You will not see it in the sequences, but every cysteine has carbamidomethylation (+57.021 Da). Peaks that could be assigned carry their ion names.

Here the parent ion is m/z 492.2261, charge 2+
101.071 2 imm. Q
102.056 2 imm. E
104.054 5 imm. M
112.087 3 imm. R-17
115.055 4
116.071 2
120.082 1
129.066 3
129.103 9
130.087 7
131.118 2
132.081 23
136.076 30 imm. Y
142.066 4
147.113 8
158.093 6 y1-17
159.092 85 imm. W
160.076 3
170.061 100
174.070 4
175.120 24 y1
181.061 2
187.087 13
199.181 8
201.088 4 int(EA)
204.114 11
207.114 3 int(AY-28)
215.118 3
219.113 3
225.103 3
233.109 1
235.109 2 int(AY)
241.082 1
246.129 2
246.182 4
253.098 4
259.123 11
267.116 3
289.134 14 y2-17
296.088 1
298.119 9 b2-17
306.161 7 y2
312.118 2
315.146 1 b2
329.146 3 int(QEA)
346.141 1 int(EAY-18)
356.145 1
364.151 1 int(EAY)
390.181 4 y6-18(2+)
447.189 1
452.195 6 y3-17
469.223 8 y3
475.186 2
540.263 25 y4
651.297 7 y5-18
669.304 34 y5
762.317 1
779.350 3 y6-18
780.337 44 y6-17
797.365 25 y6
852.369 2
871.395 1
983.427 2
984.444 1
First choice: WQEAYMR
Posterior probability: 99%
Modified residues: none | Elemental formula: C44H62N12O12S | Error: +4.6 ppm | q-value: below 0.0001 | Protein match: Uncharacterized protein (TPHV1_510029, A0A0B7GZA2) | Protein positions: 89-95 | Neutral mass: 982.438 Da

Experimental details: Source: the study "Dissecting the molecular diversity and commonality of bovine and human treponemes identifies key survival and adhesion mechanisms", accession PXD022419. The peptides result from digestion with trypsin. Analysis was carried out on Q Exactive.